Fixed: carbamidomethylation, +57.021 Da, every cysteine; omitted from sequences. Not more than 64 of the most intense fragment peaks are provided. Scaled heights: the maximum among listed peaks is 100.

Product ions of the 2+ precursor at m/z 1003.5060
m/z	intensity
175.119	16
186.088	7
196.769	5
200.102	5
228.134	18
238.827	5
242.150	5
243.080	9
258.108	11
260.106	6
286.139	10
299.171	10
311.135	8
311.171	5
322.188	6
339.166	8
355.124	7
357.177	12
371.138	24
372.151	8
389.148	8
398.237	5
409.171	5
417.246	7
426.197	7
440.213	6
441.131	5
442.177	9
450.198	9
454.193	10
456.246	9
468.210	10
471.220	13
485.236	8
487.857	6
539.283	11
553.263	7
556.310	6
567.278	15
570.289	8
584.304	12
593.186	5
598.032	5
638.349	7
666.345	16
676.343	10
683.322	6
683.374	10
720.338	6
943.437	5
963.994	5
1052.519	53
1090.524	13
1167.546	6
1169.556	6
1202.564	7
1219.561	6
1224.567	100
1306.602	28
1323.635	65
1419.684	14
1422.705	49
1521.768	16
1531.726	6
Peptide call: LNAGEVVVGDGGYVMQLER (98%)
Modified residues: none
Chemical formula: C86H140N24O29S
Calculated mass: 2004.9939 Da
Bond coverage: 11 of 18
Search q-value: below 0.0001
Measured neutral mass: 2004.997 Da
Marked peaks: 175.119 -> y1, 417.246 -> y3, 676.343 -> y5, 1052.519 -> y9, 1167.546 -> y10, 1224.567 -> y11, 1323.635 -> y12, 1422.705 -> y13, 1521.768 -> y14, 228.134 -> b2, 299.171 -> b3, 485.236 -> b5, 584.304 -> b6, 683.374 -> b7, 1306.602 -> y12-NH3, 339.166 -> b4-NH3, 468.210 -> b5-NH3, 567.278 -> b6-NH3, 666.345 -> b7-NH3, 556.310 -> a6, 186.088 -> internal NA, 242.150 -> internal QL, 258.108 -> internal AGE, 260.106 -> internal MQ, 286.139 -> internal GEV, 357.177 -> internal AGEV, 372.151 -> internal NAGE

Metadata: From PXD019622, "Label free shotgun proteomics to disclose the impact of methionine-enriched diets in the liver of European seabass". The sample material stems from Dicentrarchus labrax. Recorded for this sample: material: liver; time: 85 days of feeding. Protease: trypsin. Data were collected on Q Exactive.